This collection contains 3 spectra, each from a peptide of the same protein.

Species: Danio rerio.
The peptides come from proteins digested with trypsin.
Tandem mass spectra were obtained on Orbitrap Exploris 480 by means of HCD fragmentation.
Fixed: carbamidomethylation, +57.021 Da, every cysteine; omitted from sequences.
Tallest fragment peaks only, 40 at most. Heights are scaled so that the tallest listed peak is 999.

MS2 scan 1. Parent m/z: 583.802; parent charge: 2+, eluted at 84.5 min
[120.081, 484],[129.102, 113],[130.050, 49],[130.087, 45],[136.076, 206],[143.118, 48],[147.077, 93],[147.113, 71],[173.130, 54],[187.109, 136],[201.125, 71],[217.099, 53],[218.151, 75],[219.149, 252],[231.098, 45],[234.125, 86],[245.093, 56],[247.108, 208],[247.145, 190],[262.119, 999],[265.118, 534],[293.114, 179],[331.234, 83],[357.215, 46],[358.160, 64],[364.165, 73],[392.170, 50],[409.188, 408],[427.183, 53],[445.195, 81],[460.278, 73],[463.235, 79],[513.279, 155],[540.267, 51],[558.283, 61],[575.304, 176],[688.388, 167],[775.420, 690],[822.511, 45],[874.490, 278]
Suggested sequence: EYVSLDELAK
Chance of being right: 0.99
Other possibilities: none in contention
Matched peaks: 147.11 is y1 +K, 218.15 is y2 +A, 331.23 is y3 +L, 460.28 is y4 +E, 575.30 is y5 +D, 688.39 is y6 +L, 775.42 is y7 +S, 874.49 is y8 +V, 293.11 is b2 +EY, 129.10 is y1-18, 130.09 is y1-17, 201.13 is y2-17, 558.28 is y5-17, 265.12 is a2, 187.11 is internal VS, 358.16 is internal LDE, 445.20 is internal SLDE, 136.08 is imm(Y)

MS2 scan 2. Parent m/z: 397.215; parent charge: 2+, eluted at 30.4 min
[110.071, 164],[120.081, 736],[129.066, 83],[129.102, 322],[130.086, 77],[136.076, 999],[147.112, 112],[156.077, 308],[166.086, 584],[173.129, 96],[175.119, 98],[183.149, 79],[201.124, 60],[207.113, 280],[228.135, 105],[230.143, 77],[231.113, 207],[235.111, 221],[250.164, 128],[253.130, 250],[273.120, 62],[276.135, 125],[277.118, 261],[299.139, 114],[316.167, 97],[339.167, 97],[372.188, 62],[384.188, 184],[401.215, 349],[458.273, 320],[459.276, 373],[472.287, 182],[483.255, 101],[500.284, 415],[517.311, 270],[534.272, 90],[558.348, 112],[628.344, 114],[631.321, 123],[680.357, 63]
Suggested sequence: KSGQVQF
Chance of being right: 0.90
Other possibilities: none in contention
Matched peaks: 166.09 is y1 +F, 401.22 is b4, 500.28 is b5 +V, 628.34 is b6 +Q, 276.14 is y2-18, 277.12 is y2-17, 384.19 is b4-17, 483.26 is b5-17, 472.29 is a5, 273.12 is internal SGQ, 372.19 is internal SGQV, 120.08 is imm(F)

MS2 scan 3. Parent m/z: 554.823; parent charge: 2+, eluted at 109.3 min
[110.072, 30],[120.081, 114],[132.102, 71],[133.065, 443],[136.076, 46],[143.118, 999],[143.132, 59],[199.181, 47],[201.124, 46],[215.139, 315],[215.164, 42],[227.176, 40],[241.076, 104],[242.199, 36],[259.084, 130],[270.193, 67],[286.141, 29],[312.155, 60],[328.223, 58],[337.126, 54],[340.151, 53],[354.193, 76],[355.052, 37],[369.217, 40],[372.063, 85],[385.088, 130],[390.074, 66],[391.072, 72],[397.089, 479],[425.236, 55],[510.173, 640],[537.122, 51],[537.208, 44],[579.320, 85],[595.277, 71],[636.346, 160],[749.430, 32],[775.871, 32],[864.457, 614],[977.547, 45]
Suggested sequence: RIPPDGLDIL
Chance of being right: 0.99
Other possibilities: none in contention
Matched peaks: 132.10 is y1 +L, 270.19 is b2 +RI, 579.32 is b5 +PPD, 636.35 is b6 +G, 749.43 is b7 +L, 864.46 is b8 +D, 977.55 is b9 +I, 227.18 is y2-18, 242.20 is a2

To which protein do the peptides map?
Glyoxylate reductase/hydroxypyruvate reductase (grhprb, F1QYH7).

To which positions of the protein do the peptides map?
RIPPDGLDIL (37-46), KSGQVQF (48-54), EYVSLDELAK (231-240).

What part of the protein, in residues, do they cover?
They cover 27 of 361 residues (7%).